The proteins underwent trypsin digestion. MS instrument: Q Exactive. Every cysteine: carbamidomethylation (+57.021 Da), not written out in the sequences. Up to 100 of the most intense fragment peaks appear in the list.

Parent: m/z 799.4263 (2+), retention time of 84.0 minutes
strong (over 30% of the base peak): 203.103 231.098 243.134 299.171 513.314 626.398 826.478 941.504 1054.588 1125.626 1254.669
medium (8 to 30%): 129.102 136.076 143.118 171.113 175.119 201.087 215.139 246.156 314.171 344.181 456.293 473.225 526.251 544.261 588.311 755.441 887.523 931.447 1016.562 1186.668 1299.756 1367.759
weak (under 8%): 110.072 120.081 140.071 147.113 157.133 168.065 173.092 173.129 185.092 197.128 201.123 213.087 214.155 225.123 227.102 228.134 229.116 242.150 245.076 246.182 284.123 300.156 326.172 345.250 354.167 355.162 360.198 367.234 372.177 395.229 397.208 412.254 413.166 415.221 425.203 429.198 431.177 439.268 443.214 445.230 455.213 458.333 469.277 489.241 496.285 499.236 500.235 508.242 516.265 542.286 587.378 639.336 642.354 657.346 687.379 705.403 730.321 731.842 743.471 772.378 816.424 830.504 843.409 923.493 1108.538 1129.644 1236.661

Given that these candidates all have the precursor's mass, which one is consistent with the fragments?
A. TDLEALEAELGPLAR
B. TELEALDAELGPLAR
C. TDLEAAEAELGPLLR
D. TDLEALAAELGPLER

B: TELEALDAELGPLAR. The matched b and y ions number 9 for A, 19 for B, 2 for C and 1 for D.

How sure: very high
Marked peaks: b2 (231.10), y9 (941.50), y11 (1125.63), y10 (1054.59), y5 (513.31), y8 (826.48), a2 (203.10), y12 (1254.67), y6 (626.40), int EL (243.13), int LEA (314.17), b3 (344.18), y7 (755.44), y4 (456.29), y1 (175.12), int EL-CO (215.14), int LG-CO (143.12), int LG (171.11), b4 (473.23), b5 (544.26), y13 (1367.76), b5-H2O (526.25), y2 (246.16), int EA (201.09), b3-H2O (326.17), b4-H2O (455.21), b2-H2O (213.09), int EL-H2O (225.12), y12-H2O (1236.66), int ELGP (397.21), int EALD (429.20), b6-H2O (639.34), y5-NH3 (496.29), int ALD (300.16), int ELEA (443.21), a5 (516.27), int ELE-H2O (354.17), b6 (657.35), int ELE (372.18), y4-NH3 (439.27), int LD-CO (201.12), b7 (772.38), a4 (445.23), y9-H2O (923.49), int LD (229.12), b8 (843.41), int EA-CO (173.09)